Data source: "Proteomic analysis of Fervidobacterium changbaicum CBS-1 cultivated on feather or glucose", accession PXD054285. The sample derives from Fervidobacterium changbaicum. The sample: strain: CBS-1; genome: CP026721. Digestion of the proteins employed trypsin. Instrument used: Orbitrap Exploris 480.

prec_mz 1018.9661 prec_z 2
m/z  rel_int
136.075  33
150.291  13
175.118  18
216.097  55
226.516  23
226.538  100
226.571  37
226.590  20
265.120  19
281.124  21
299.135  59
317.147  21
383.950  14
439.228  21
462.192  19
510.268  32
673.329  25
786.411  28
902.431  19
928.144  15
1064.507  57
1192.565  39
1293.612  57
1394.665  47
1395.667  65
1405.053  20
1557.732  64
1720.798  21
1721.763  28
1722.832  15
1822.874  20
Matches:
- NTTYYTTQYDLYAYTR | high
Modifications: none
Calculated mass: 2035.9163 Da
Mass error: +0.6 ppm
Matched intensity: 68%
Backbone bonds with an ion: 12 of 15
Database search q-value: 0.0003
Protein match: Ig-like domain (Group 3) (CBS1_04245, A0ABX5QRR5)
Neutral mass: 2035.918 Da
Order taken from the database: N1-T2, Y9-D10, Y14-T15
Annotated peaks:
1395.667: y11 isotope
1557.732: y12
299.135: b3-H2O
1293.612: y10
1064.507: y8
216.097: b2
1394.665: y11
1192.565: y9
136.075: Imm-Y
510.268: y4
786.411: y6
673.329: y5
1720.798: y13
439.228: y3
317.147: b3
902.431: y14-H2O²⁺
265.120: TY internal
462.192: b4-H2O
175.118: y1